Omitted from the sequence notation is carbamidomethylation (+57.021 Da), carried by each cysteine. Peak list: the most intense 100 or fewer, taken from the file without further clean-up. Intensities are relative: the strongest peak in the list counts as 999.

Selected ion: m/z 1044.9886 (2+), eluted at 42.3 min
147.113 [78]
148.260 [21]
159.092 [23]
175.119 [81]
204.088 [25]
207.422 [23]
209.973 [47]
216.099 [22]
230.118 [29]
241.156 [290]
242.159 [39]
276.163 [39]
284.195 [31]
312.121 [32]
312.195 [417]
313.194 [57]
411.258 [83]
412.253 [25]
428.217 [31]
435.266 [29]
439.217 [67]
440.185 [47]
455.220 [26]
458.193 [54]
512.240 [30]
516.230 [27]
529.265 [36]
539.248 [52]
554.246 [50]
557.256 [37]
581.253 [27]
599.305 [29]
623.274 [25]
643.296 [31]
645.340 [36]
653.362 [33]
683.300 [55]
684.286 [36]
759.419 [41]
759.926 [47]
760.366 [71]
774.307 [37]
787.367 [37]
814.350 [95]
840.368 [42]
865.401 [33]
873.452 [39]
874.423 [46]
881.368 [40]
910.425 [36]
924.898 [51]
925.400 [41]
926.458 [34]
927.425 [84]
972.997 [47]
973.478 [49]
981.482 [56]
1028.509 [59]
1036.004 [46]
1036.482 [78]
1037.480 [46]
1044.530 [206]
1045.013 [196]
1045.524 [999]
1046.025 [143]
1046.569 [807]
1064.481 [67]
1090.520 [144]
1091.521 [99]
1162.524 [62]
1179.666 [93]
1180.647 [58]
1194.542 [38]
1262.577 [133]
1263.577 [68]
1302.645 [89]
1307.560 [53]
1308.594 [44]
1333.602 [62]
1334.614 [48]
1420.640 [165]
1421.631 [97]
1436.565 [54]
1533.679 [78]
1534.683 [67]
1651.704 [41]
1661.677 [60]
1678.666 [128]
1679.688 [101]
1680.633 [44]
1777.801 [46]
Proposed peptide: [+27.9949]-VLAVNQENEHLMEDYEK
Certainty: strong
Alternatives: none in contention
Modifications: formylation on the N-terminus; Mass error: +7.5 ppm; Explained intensity: 22%; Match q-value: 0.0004; Taxon: Homo sapiens; Neutral mass: 2087.963 Da; Order not shown by the fragments: V1-L2, N5-Q6, N8-E9, L11-M12, Y15-E16
Ions assigned:
mz,ion
312.20,b3
241.16,b2
927.43,y7
411.26,b4
147.11,y1
1036.48,precursor-17^2
1064.48,y8
439.22,y3
1661.68,y13-17
683.30,y5
1307.56,y10
924.90,y15^2
554.25,y4
1777.80,y14
925.40,y15^2 isotope
242.16,b2 isotope
774.31,y12-17^2
653.36,b6
284.20,a3

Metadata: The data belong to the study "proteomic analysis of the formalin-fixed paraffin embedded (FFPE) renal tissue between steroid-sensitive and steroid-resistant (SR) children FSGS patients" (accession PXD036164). Sample organism: Homo sapiens. Protease: trypsin. Fragmentation: HCD; instrument: Q Exactive HF.